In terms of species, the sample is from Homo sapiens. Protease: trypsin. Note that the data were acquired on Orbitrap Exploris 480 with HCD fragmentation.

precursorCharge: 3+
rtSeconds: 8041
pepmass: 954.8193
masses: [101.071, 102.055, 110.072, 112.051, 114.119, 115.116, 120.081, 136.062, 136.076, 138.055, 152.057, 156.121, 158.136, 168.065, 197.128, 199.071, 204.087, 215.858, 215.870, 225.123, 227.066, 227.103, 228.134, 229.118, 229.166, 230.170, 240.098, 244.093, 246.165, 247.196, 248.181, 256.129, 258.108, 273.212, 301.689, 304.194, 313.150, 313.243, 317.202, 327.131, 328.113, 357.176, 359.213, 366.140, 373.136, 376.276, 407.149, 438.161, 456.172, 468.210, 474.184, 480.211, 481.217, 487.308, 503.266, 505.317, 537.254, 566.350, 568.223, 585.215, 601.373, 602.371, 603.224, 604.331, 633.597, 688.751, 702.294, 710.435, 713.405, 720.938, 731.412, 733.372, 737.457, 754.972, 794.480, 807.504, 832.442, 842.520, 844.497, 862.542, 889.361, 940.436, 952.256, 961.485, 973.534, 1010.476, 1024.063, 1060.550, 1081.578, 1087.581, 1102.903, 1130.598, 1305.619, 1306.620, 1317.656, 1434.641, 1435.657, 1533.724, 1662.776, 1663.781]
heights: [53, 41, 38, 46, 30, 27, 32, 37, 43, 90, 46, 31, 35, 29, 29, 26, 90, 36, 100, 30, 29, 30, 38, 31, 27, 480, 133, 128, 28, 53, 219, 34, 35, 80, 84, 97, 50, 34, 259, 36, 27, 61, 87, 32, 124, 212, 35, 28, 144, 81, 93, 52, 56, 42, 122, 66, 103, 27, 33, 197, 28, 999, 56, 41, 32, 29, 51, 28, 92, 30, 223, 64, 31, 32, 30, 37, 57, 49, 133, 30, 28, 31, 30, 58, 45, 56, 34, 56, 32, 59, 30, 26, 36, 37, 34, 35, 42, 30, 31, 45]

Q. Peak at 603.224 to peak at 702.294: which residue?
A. Here the gap is 99.070, a match for valine (V) with its residue mass of 99.068.

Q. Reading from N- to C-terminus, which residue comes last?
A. K, lysine.

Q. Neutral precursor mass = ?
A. Applying (m/z − 1.00728) × 3 yields 2861.436 Da.

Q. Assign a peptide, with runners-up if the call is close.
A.
  [Acetyl]-SQDTEVDMK[TMT6plex]EVELNELEPEK[TMT6plex] (prob. 99%)

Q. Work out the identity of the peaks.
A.
* 101.071 = imm Q
* 102.055 = a1
* 227.103 = EP internal
* 228.134 = LN internal
* 229.118 = EV internal
* 230.170 = intact tag
* 240.098 = b2-H2O
* 244.093 = QD internal
* 258.108 = b2
* 301.689 = y3^2
* 357.176 = ELN internal
* 373.136 = b3
* 376.276 = y1
* 456.172 = b4-H2O
* 474.184 = b4
* 487.308 = y2-H2O
* 505.317 = y2
* 585.215 = b5-H2O
* 602.371 = y3
* 603.224 = b5
* 604.331 = DMK[TMT6plex] internal
* 702.294 = b6
* 713.405 = y4-H2O
* 731.412 = y4
* 733.372 = DMK[TMT6plex]E internal
* 844.497 = y5
* 973.534 = y6
* 1087.581 = y7
* 1305.619 = b9
* 1306.620 = b9+i
* 1533.724 = b11
* 1662.776 = b12
* 1663.781 = b12+i

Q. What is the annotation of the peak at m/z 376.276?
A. The ion observed at m/z 376.276 is y1. It represents the last residue (K), charge 1+.

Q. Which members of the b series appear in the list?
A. b2, b3, b4, b5, b6, b9, b11 and b12.